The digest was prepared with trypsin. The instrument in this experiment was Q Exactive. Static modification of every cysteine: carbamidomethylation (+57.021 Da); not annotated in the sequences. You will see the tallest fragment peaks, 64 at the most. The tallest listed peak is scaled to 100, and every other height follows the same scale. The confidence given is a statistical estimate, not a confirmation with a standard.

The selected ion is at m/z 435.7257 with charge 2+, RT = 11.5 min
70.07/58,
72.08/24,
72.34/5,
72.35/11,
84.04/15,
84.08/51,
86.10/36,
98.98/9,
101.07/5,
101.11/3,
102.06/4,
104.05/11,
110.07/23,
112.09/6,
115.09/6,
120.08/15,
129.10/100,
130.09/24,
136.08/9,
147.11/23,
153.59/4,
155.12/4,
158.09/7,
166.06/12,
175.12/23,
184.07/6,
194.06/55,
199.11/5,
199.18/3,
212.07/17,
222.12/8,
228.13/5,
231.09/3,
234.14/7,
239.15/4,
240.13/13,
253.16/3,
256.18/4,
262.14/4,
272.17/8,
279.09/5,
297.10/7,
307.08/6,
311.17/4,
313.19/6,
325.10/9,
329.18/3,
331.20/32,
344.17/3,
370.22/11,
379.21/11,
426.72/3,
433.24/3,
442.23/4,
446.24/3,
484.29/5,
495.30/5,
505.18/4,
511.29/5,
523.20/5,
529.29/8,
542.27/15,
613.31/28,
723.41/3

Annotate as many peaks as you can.
175.12 (y1 +R), 379.21 (y3 +GF), 542.27 (y4 +Y), 613.31 (y5 +A), 329.18 (b3 +EKA), 158.09 (y1-NH3), 240.13 (b2-H2O), 311.17 (b3-H2O), 102.06 (a1), 426.72 (precursor-H2O++), 84.04 (immonium E-H2O), 84.08 (immonium K-NH3), 101.11 (immonium K), 112.09 (immonium R-NH3), 120.08 (immonium F), 136.08 (immonium Y)

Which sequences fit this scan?
* EKAYGFR | 95%

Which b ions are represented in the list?
b3.

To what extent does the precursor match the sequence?
Taking 435.7271 as the calculated m/z, the error equals -3.1 ppm.

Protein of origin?
Urease subunit beta (ureB, A0A0K2G9Q4), residues 84 to 90.

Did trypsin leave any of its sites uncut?
It contains 1, located after K2.